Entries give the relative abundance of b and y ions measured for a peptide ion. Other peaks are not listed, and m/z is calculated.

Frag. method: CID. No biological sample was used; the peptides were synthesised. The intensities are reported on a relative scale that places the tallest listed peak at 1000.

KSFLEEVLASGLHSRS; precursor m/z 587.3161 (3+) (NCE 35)
175.0951; 2 (y3++) / 182.1050; 1 (b3++) / 216.1343; 15 (b2) / 243.6246; 68 (y4++) / 262.1510; 25 (y2) / 300.1666; 34 (y5++) / 303.1683; 5 (b5++) / 328.6774; 59 (y6++) / 349.1830; 154 (y3) / 363.2027; 30 (b3) /
372.1934; 141 (y7++) / 407.7119; 94 (y8++) / 417.2238; 20 (b7++) / 464.2540; 109 (y9++) / 473.7658; 64 (b8++) / 476.2867; 38 (b4) / 486.2419; 319 (y4) / 509.2844; 34 (b9++) / 513.7881; 51 (y10++) / 578.3094; 226 (y11++) /
581.3112; 39 (b11++) / 599.3260; 85 (y5) / 605.3293; 28 (b5) / 642.8307; 80 (y12++) / 656.3475; 240 (y6) / 699.3728; 166 (y13++) / 706.3826; 105 (b13++) / 734.3719; 95 (b6) / 743.3795; 348 (y7) / 749.8986; 31 (b14++) /
772.9070; 291 (y14++) / 814.4166; 274 (y8) / 816.4230; 1000 (y15++) / 827.9492; 77 (b15++) / 833.4404; 195 (b7) / 927.5007; 103 (y9) / 946.5244; 128 (b8) / 1017.5615; 47 (b9) / 1026.5691; 28 (y10) / 1104.5935; 9 (b10) /
1155.6117; 11 (y11) / 1161.6150; 44 (b11) / 1274.6991; 25 (b12) / 1284.6543; 12 (y12) / 1397.7383; 1 (y13) / 1411.7579; 1 (b13)

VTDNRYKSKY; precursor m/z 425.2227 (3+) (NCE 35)
182.0812; 28 (y1) / 199.1077; 3 (y3++) / 201.1234; 83 (b2) / 310.1761; 11 (y2) / 316.1503; 25 (b3) / 344.6869; 21 (y5++) / 375.1825; 1 (b6++) / 397.2082; 38 (y3) / 439.2299; 16 (b7++) / 479.7589; 315 (y7++) /
482.7460; 10 (b8++) / 525.3031; 10 (y4) / 537.2723; 1000 (y8++) / 546.7935; 169 (b9++) / 586.2944; 10 (b5) / 587.7962; 973 (y9++) / 688.3665; 5 (y5) / 877.4526; 6 (b7) / 964.4847; 1 (b8)

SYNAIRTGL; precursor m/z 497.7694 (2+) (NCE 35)
189.1234; 24 (y2) / 251.1026; 248 (b2) / 280.1818; 16 (y5++) / 290.1711; 99 (y3) / 353.1876; 15 (b6++) / 365.1456; 166 (b3) / 372.7218; 179 (y7++) / 436.1827; 491 (b4) / 446.2722; 558 (y4) / 454.2534; 94 (y8++) /
549.2667; 113 (b5) / 559.3562; 976 (y5) / 630.3933; 353 (y6) / 705.3679; 183 (b6) / 744.4363; 1000 (y7) / 806.4155; 45 (b7) / 863.4370; 65 (b8) / 907.4996; 1 (y8)

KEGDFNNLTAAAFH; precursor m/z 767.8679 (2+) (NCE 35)
258.1448; 25 (b2) / 303.1452; 303 (y2) / 315.1663; 23 (b3) / 374.1823; 188 (y3) / 403.1774; 13 (b7++) / 430.1932; 219 (b4) / 445.2194; 209 (y4) / 459.7194; 7 (b8++) / 479.7407; 5 (y9++) / 510.2433; 10 (b9++) /
516.2565; 224 (y5) / 545.7618; 25 (b10++) / 553.2749; 8 (y10++) / 577.2617; 62 (b5) / 581.2804; 88 (b11++) / 610.7884; 10 (y11++) / 617.3042; 484 (y6) / 639.2991; 23 (y12++) / 690.3331; 51 (b13++) / 691.3046; 81 (b6) /
703.8204; 131 (y13++) / 730.3882; 146 (y7) / 805.3475; 69 (b7) / 844.4312; 137 (y8) / 918.4316; 208 (b8) / 958.4741; 161 (y9) / 1019.4792; 151 (b9) / 1090.5164; 190 (b10) / 1105.5425; 359 (y10) / 1161.5535; 247 (b11) /
1220.5695; 27 (y11) / 1232.5906; 586 (b12) / 1277.5909; 204 (y12) / 1379.6591; 1000 (b13) / 1406.6335; 140 (y13)

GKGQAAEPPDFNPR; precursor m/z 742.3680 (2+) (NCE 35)
243.1452; 2 (b3) / 272.1717; 23 (y2) / 370.1903; 1 (b8++) / 371.2037; 12 (b4) / 386.2146; 21 (y3) / 421.7114; 9 (y7++) / 442.2408; 27 (b5) / 486.2327; 2 (y8++) / 513.2780; 51 (b6) / 521.7513; 1 (y9++) /
533.2831; 210 (y4) / 557.2698; 1 (y10++) / 621.2991; 2 (y11++) / 642.3206; 346 (b7) / 648.3100; 21 (y5) / 649.8098; 10 (y12++) / 655.3122; 1 (b13++) / 745.3628; 4 (y6) / 836.4261; 2 (b9) / 842.4155; 1000 (y7) /
951.4531; 127 (b10) / 971.4581; 147 (y8) / 1042.4952; 141 (y9) / 1098.5215; 15 (b11) / 1113.5323; 83 (y10) / 1212.5643; 24 (b12) / 1241.5909; 10 (y11) / 1298.6124; 42 (y12) / 1309.6172; 3 (b13)

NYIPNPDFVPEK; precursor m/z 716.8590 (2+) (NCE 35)
276.1554; 1 (y2) / 278.1135; 89 (b2) / 367.6896; 1 (y6++) / 373.2082; 102 (y3) / 391.1976; 413 (b3) / 416.2160; 1 (y7++) / 472.2766; 18 (y4) / 473.2375; 4 (y8++) / 488.2504; 4 (b4) / 521.7639; 53 (y9++) /
578.3058; 115 (y10++) / 602.2933; 13 (b5) / 619.3450; 6 (y5) / 659.8375; 11 (y11++) / 699.3461; 23 (b6) / 734.3719; 1 (y6) / 814.3730; 4 (b7) / 831.4247; 31 (y7) / 945.4677; 11 (y8) / 961.4414; 11 (b8) /
1042.5204; 1000 (y9) / 1060.5098; 72 (b9) / 1155.6045; 78 (y10) / 1157.5626; 5 (b10) / 1286.6052; 4 (b11)

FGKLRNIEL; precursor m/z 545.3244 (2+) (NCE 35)
205.0972; 18 (b2) / 261.1445; 17 (y2) / 333.1921; 32 (b3) / 358.7137; 14 (b6++) / 374.2286; 6 (y3) / 379.2320; 1 (y6++) / 415.2558; 191 (b7++) / 443.2794; 195 (y7++) / 446.2762; 66 (b4) / 471.7902; 154 (y8++) /
479.7771; 1000 (b8++) / 488.2715; 22 (y4) / 602.3773; 42 (b5) / 644.3726; 114 (y5) / 716.4202; 33 (b6) / 757.4567; 189 (y6) / 829.5043; 208 (b7) / 885.5516; 17 (y7) / 942.5731; 17 (y8) / 958.5469; 56 (b8)

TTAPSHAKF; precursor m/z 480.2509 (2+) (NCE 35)
166.0863; 88 (y1) / 203.1026; 268 (b2) / 274.1397; 81 (b3) / 294.1812; 123 (y2) / 295.1583; 43 (y5++) / 298.1454; 13 (b6++) / 343.6847; 122 (y6++) / 365.2183; 139 (y3) / 371.1925; 11 (b4) / 379.2032; 847 (y7++) /
397.7114; 402 (b8++) / 429.7271; 139 (y8++) / 458.2245; 369 (b5) / 502.2773; 30 (y4) / 589.3093; 61 (y5) / 595.2834; 65 (b6) / 666.3206; 148 (b7) / 686.3621; 1000 (y6) / 757.3992; 783 (y7) / 794.4155; 103 (b8)

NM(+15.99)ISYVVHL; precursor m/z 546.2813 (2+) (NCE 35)
234.1525; 4 (y4++) / 262.0856; 217 (b2) / 269.1608; 76 (y2) / 315.6841; 6 (y5++) / 359.2001; 66 (y6++) / 368.2292; 58 (y3) / 375.1697; 106 (b3) / 462.2017; 40 (b4) / 467.2976; 117 (y4) / 480.7340; 1000 (b8++) /
489.2599; 126 (y8++) / 625.2650; 11 (b5) / 630.3610; 82 (y5) / 717.3930; 348 (y6) / 724.3334; 20 (b6) / 823.4019; 24 (b7) / 830.4771; 347 (y7) / 960.4608; 39 (b8) / 977.5125; 8 (y8)

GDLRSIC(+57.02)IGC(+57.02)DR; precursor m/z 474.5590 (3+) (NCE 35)
173.0557; 44 (b2) / 175.1190; 35 (y1) / 225.5919; 11 (y3++) / 254.1026; 67 (y4++) / 265.1401; 3 (b5++) / 286.1397; 14 (b3) / 290.1459; 47 (y2) / 310.6447; 162 (y5++) / 321.6821; 80 (b6++) / 390.6600; 413 (y6++) /
401.6974; 591 (b7++) / 442.2408; 108 (b4) / 447.2020; 47 (y7++) / 450.1765; 238 (y3) / 458.2395; 671 (b8++) / 486.7502; 45 (b9++) / 490.7180; 11 (y8++) / 507.1980; 1000 (y4) / 529.2729; 23 (b5) / 568.7686; 110 (y9++) /
620.2820; 476 (y5) / 624.2790; 42 (b11++) / 625.3106; 189 (y10++) / 642.3569; 185 (b6) / 682.8241; 9 (y11++) / 780.3127; 158 (y6) / 802.3876; 206 (b7) / 915.4717; 19 (b8) / 972.4931; 1 (b9)

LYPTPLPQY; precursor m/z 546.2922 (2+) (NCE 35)
182.0812; 249 (y1) / 277.1547; 237 (b2) / 310.1397; 23 (y2) / 374.2074; 22 (b3) / 407.1925; 1000 (y3) / 475.2551; 525 (b4) / 520.2766; 44 (y4) / 572.3079; 35 (b5) / 617.3293; 857 (y5) / 685.3920; 885 (b6) /
718.3770; 35 (y6) / 782.4447; 31 (b7) / 815.4298; 502 (y7) / 910.5033; 436 (b8) / 978.4931; 5 (y8)

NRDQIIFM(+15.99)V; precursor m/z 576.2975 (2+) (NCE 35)
265.1216; 209 (y2) / 271.1513; 27 (b2) / 314.1641; 22 (b5++) / 386.1783; 12 (b3) / 412.1901; 818 (y3) / 444.2403; 110 (b7++) / 514.2368; 56 (b4) / 517.7581; 1000 (b8++) / 525.2741; 332 (y4) / 627.3209; 377 (b5) /
638.3582; 54 (y5) / 740.4050; 972 (b6) / 766.4167; 9 (y6) / 881.4437; 37 (y7) / 887.4734; 393 (b7) / 1034.5088; 22 (b8)